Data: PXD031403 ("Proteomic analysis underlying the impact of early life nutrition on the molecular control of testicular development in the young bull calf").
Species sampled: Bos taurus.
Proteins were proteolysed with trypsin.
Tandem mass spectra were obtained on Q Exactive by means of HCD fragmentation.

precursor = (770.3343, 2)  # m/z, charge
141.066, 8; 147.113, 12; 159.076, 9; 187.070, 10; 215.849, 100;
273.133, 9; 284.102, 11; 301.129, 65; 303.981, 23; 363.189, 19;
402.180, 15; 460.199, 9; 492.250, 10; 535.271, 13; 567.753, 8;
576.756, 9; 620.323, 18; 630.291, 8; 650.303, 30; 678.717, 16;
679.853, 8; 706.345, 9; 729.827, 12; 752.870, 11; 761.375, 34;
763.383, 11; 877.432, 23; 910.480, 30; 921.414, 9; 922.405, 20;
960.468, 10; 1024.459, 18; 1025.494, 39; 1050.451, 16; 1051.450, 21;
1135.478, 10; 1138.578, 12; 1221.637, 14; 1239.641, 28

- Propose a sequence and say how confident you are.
  GESNQM(ox)NLDTASEK (confident)

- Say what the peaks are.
  147.113  y1+
363.189  y3+
535.271  y5+
650.303  y6+
763.383  y7+
877.432  y8+
1024.459  y9+
576.756  y10++
187.070  b2+
960.468  y9-CH4SO+
1135.478  y10-NH3+
567.753  y10-H2O++
159.076  a2+

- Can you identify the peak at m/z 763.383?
  The signal at m/z 763.383 corresponds to y7+, namely the last 7 residues (LDTASEK), charge 1+.

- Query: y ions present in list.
  y1, y3, y5, y6, y7, y8, y9 and y10.

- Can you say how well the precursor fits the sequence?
  That is an error of +1.4 ppm, since the calculated m/z is 770.3332.